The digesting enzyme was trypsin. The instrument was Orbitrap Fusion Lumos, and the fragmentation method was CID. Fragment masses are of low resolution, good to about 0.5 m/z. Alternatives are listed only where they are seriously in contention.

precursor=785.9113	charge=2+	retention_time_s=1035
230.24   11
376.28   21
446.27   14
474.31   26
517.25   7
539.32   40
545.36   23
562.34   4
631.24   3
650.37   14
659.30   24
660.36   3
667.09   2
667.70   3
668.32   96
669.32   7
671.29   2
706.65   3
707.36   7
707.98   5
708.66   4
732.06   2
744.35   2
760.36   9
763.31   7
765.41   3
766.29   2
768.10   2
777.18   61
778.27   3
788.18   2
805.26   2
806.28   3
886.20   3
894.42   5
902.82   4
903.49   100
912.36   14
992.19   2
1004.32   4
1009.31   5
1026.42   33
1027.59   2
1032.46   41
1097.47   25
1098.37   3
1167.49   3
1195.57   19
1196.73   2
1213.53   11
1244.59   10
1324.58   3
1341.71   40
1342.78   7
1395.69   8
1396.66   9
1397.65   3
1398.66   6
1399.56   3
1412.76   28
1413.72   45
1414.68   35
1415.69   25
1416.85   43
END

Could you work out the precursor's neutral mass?
1569.808 Da, from (m/z − 1.00728) × 2.

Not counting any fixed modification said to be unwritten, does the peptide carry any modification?
Yes, record a TMT 6/10/11-plex tag on the N-terminus and a TMT 6/10/11-plex tag on K9.

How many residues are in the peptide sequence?
It has 9 residues.

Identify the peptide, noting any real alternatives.
(tmt)-PFANEDEYK(tmt)
Confidence in the match: 0.99

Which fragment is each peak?
* 376.28 = y_1
* 446.27 = a_2
* 474.31 = b_2
* 517.25 = a_3
* 539.32 = y_2
* 545.36 = b_3
* 650.37 = y_3-H2O
* 659.30 = b_4
* 660.36 = b_4 13C
* 668.32 = y_3
* 669.32 = y_3 13C
* 760.36 = a_5
* 765.41 = y_4-H2O
* 777.18 = parent-H2O^2+
* 894.42 = y_5-H2O
* 903.49 = b_6
* 912.36 = y_5
* 1026.42 = y_6
* 1027.59 = y_6 13C
* 1032.46 = b_7
* 1097.47 = y_7
* 1098.37 = y_7 13C
* 1167.49 = a_8
* 1195.57 = b_8
* 1196.73 = b_8 13C
* 1244.59 = y_8